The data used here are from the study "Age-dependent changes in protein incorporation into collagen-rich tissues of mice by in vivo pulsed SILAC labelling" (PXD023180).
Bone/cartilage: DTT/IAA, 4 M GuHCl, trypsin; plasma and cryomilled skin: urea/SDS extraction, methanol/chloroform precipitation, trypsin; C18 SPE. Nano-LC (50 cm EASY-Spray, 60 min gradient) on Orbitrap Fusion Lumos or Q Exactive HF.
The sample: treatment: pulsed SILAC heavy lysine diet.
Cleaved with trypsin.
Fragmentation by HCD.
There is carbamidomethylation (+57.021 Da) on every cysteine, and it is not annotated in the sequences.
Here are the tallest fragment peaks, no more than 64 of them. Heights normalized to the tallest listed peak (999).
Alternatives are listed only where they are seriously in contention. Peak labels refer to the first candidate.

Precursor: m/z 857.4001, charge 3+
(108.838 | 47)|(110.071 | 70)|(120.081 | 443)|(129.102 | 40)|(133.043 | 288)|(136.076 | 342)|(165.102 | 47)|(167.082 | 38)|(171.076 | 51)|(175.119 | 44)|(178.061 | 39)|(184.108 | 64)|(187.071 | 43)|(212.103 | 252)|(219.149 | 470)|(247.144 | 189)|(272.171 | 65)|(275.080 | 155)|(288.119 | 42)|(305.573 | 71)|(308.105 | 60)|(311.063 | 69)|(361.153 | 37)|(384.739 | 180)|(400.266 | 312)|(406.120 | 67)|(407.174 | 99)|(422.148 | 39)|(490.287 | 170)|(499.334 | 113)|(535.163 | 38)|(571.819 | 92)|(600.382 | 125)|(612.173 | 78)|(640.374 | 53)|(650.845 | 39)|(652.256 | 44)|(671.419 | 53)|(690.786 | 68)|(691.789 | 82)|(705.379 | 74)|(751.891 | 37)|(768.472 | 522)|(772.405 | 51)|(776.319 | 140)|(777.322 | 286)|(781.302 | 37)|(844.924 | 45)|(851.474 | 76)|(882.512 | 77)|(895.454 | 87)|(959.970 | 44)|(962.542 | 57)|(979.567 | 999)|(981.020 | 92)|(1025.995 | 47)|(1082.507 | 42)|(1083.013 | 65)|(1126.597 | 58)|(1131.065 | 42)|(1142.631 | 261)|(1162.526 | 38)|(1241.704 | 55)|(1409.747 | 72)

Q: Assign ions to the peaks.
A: 400.266 is y3 +PRK, 499.334 is y4 +V, 600.382 is y5 +T, 671.419 is y6 +A, 768.472 is y7 +P, 384.739 is y7^2, 882.512 is y8 +N, 979.567 is y9 +P, 490.287 is y9^2, 1142.631 is y10 +Y, 571.819 is y10^2, 1241.704 is y11 +V, 751.891 is y13^2 +TC, 844.924 is y15^2 +GE, 895.454 is y16^2 +T, 959.970 is y17^2 +E, 1082.507 is y19^2 +NM, 1162.526 is y20^2 +C, 247.144 is b2 +VF, 407.174 is b3 +C, 652.256 is b5 +NM, 781.302 is b6 +E, 129.102 is y1-H2O, 962.542 is y9-NH3, 219.149 is a2, 184.108 is internal-PN-CO, 187.071 is internal-GE, 212.103 is internal-PN, 275.080 is internal-CN, 288.119 is internal-ETG, 308.105 is internal-FC, 361.153 is internal-TCV, 406.120 is internal-CNM, 422.148 is internal-FCN, 535.163 is internal-CNME, 120.081 is imm. F, 133.043 is imm. C(cam), 136.076 is imm. Y, 1083.013 is y19^2 13C

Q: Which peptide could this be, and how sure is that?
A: {"VFCNMETGETCVYPNPATVPRK": "high, 99%"}

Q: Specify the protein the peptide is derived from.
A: Collagen alpha-1(II) chain (Col2a1, P28481), residues 1313 to 1334.